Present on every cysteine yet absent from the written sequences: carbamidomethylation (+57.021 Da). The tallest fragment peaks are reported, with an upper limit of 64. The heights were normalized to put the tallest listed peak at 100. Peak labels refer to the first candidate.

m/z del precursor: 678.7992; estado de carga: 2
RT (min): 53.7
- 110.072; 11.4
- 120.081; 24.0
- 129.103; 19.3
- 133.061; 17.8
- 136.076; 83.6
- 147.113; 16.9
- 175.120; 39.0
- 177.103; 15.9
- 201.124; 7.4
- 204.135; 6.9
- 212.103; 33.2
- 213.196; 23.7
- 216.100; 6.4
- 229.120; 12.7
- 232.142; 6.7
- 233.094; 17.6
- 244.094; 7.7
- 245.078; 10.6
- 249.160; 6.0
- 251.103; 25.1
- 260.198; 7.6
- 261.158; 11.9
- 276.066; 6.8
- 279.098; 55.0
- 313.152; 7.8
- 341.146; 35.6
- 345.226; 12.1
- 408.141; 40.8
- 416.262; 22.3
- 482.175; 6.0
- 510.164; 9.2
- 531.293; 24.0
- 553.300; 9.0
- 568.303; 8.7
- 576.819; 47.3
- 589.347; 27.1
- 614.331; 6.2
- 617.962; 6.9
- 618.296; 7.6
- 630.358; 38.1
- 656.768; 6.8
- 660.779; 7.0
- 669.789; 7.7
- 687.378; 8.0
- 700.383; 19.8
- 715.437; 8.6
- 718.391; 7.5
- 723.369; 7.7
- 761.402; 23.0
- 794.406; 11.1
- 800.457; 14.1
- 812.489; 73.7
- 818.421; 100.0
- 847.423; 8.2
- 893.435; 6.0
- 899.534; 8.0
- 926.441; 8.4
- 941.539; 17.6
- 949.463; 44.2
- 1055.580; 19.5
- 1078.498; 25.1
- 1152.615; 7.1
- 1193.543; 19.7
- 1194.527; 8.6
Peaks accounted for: 818.42 = y8; 136.08 = Y immonium; 279.10 = b2; 949.46 = y9; 408.14 = b3; 175.12 = y1; 630.36 = y6; 251.10 = a2; 1078.50 = y10; 531.29 = y5; 761.40 = y7; 416.26 = y4; 1193.54 = y11; 345.23 = y3; 245.08 = internal-DE; 669.79 = precursor-H2O++
Potential peptides:
- YDEMGMVDAVAR [99%]
PTMs: none | Chemical formula: C56H89N15O20S2 | Theoretical neutral mass: 1355.5850 Da | Error: -0.8 ppm | Explained intensity: 46% | Bond coverage: 10 of 11 | Protein match: Pro-cathepsin H (ctsh, Q6NWF2) | Position in protein: 229-240 | Protein's organism: Danio rerio | Measured neutral mass: 1355.584 Da

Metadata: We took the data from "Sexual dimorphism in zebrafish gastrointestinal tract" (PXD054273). The origin of the sample is Danio rerio. Experimental condition: material: gastrointestinal tract. The enzyme used for digestion was trypsin. Mass spectrometer: Q Exactive HF. Fragmentation method: HCD.